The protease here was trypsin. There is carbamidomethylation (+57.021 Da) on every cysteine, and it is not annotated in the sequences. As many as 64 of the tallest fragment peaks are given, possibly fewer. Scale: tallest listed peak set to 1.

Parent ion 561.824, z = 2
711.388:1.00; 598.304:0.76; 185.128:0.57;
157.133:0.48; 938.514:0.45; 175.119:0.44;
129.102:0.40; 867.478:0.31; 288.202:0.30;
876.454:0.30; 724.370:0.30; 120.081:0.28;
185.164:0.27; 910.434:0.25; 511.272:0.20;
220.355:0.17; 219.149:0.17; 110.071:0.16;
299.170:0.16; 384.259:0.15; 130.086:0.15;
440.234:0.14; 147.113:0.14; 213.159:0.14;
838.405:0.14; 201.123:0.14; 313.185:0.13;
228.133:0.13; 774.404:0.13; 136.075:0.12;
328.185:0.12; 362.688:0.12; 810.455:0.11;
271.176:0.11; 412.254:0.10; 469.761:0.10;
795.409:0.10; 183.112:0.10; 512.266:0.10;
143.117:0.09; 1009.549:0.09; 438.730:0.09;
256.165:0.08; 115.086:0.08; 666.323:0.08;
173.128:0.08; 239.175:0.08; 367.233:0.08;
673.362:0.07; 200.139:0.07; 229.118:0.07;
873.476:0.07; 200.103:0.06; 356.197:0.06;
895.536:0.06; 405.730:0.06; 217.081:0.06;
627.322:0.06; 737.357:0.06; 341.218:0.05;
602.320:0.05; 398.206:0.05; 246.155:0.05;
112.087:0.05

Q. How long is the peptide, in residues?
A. Length: 12 residues.

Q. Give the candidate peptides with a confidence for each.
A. LAAGVLSAGHAR
Certainty: 0.99
Close rivals: none in contention

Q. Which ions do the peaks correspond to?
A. 711.388 y7, 598.304 y6, 185.128 b2, 157.133 a2, 938.514 y10, 175.119 y1, 867.478 y9, 185.164 internal VL-CO, 511.272 y5, 110.071 Imm-H, 299.170 internal AAGV, 384.259 a5, 440.234 y4, 213.159 internal VL, 201.123 internal LS, 313.185 b4, 228.133 internal AGV, 810.455 y8, 412.254 b5, 469.761 y10(2+), 183.112 internal LS-H2O, 1009.549 y11, 256.165 b3, 173.128 internal LS-CO, 200.103 internal AAG, 356.197 y7(2+), 405.730 y8(2+), 341.218 internal AGVL, 246.155 y2, 112.087 Imm-R-NH3

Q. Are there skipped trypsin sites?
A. No missed cleavages.

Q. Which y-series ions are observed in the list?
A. y1, y2, y4, y5, y6, y7, y8, y9, y10 and y11.

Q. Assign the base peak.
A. m/z 711.388, ion y7, the last 7 residues (LSAGHAR), charge 1+.